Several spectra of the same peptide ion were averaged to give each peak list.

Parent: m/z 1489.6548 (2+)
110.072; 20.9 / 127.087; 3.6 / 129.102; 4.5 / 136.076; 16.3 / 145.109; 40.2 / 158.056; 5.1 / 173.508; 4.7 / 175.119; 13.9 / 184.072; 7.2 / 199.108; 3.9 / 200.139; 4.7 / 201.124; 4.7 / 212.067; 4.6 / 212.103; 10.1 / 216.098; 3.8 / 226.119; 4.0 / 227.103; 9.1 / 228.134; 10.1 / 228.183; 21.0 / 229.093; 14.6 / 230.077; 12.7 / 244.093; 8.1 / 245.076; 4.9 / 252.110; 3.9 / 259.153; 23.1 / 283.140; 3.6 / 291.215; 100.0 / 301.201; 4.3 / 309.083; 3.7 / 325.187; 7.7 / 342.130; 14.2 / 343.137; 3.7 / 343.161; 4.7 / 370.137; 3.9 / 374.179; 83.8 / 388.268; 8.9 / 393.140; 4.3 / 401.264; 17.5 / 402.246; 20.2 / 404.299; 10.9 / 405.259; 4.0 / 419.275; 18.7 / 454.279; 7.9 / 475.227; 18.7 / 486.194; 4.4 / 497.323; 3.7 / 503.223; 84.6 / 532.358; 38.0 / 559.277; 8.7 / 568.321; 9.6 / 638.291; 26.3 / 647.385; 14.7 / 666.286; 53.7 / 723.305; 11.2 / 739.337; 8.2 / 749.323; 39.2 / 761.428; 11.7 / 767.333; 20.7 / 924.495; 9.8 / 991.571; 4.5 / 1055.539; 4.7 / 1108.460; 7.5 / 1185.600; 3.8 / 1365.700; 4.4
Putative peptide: [+144.1021]-NDEYTPEDINNMNNDMYNDLQK[+144.1021] - almost certain, 99%
Modifications: an iTRAQ 4-plex tag on the N-terminus and an iTRAQ 4-plex tag on K22; Share of listed intensity explained: 77%; Backbone bonds with an ion: 13 of 21; Stretches of unproven order: P6-D8, I9-D15
Peak assignments:
110.072; 20.9 unassigned / 127.087; 3.6 unassigned / 129.102; 4.5 unassigned / 136.076; 16.3 Imm-Y / 145.109; 40.2 cleaved tag / 158.056; 5.1 unassigned / 173.508; 4.7 unassigned / 175.119; 13.9 unassigned / 184.072; 7.2 unassigned / 199.108; 3.9 internal TP / 200.139; 4.7 internal IN-CO / 201.124; 4.7 unassigned / 212.067; 4.6 unassigned / 212.103; 10.1 unassigned / 216.098; 3.8 unassigned / 226.119; 4.0 unassigned / 227.103; 9.1 internal PE / 228.134; 10.1 internal IN / 228.183; 21.0 unassigned / 229.093; 14.6 internal NN / 230.077; 12.7 internal ND / 244.093; 8.1 unassigned / 245.076; 4.9 internal DE / 252.110; 3.9 unassigned / 259.153; 23.1 b1 / 283.140; 3.6 unassigned / 291.215; 100.0 y1 / 301.201; 4.3 unassigned / 309.083; 3.7 unassigned / 325.187; 7.7 unassigned / 342.130; 14.2 internal PED / 343.137; 3.7 internal PED isotope / 343.161; 4.7 internal DIN / 370.137; 3.9 unassigned / 374.179; 83.8 b2 / 388.268; 8.9 unassigned / 393.140; 4.3 internal YND / 401.264; 17.5 y2-H2O / 402.246; 20.2 y2-NH3 / 404.299; 10.9 unassigned / 405.259; 4.0 unassigned / 419.275; 18.7 y2 / 454.279; 7.9 unassigned / 475.227; 18.7 a3 / 486.194; 4.4 b3-NH3 / 497.323; 3.7 unassigned / 503.223; 84.6 b3 / 532.358; 38.0 y3 / 559.277; 8.7 unassigned / 568.321; 9.6 unassigned / 638.291; 26.3 a4 / 647.385; 14.7 y4 / 666.286; 53.7 b4 / 723.305; 11.2 unassigned / 739.337; 8.2 a5 / 749.323; 39.2 b5-H2O / 761.428; 11.7 y5 / 767.333; 20.7 b5 / 924.495; 9.8 y6 / 991.571; 4.5 unassigned / 1055.539; 4.7 y7 / 1108.460; 7.5 b8 / 1185.600; 3.8 unassigned / 1365.700; 4.4 unassigned

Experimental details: Sampled organism(s): Plasmodium falciparum. Peptides were fragmented with HCD.